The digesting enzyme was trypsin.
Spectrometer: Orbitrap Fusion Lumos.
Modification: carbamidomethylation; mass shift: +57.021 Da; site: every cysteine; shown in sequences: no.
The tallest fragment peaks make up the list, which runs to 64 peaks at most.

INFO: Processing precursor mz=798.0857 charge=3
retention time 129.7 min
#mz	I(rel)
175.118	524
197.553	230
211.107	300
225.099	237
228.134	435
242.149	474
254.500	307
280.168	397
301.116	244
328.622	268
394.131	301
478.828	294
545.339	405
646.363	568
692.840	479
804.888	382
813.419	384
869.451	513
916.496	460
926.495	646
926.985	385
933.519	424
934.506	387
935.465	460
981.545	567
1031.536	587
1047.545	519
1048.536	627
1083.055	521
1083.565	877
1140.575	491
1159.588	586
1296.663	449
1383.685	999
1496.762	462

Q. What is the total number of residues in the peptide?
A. Length: 21 residues.

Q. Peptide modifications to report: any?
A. The answer is no.

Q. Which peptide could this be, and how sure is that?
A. INGEQLLQISHQDLEELGVTR
Conf.: 99%

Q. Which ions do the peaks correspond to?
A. 175.12 y1 | 211.11 b2-17 | 228.13 b2 | 301.12 internal NGE | 545.34 y5 | 869.45 y15^2 | 916.50 y8 | 1031.54 y9 | 1083.06 y19^2 | 1083.57 y19^2 M+1 | 1159.59 y10 | 1296.66 y11 | 1383.69 y12 | 1496.76 y13

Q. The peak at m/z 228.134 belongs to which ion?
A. At m/z 228.134: b2, corresponding to the first 2 residues (IN), charge 1+.